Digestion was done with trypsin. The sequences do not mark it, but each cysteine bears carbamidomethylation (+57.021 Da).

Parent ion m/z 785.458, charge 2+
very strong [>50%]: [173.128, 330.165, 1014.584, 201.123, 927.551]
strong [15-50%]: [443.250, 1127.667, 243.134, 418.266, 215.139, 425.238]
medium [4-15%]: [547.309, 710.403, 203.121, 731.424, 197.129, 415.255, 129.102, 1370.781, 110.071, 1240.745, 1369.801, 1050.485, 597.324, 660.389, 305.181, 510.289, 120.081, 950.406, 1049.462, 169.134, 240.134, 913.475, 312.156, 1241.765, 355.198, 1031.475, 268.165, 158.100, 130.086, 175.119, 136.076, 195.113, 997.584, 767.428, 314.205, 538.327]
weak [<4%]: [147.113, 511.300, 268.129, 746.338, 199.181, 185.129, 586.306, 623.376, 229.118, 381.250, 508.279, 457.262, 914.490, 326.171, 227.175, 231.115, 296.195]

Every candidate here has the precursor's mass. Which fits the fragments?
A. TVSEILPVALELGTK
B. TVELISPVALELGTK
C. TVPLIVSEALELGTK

B: TVELISPVALELGTK.

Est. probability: 0.99
Assignments: a2 = 173.128, b3 = 330.165, y10 = 1014.584, b2 = 201.123, y9 = 927.551, b4 = 443.250, y11 = 1127.667, int. EL = 243.134, y4 = 418.266, int. EL-CO = 215.139, b4-H2O = 425.238, y5 = 547.309, y7 = 731.424, int. PV = 197.129, a4 = 415.255, y1-H2O = 129.102, y12 = 1240.745, y13 = 1369.801, y6 = 660.389, y3 = 305.181, int. PVALE = 510.289, int. PV-CO = 169.134, b3-H2O = 312.156, y12+i = 1241.765, int. SPVA = 355.198, int. PVA = 268.165, y1-NH3 = 130.086, int. LIS = 314.205, b5-H2O = 538.327, y1 = 147.113, int. PVALE+i = 511.300, int. LI-CO = 199.181, int. AL = 185.129, int. PVALEL = 623.376, int. VE = 229.118, int. PVAL = 381.250, int. LI = 227.175, int. LIS-H2O = 296.195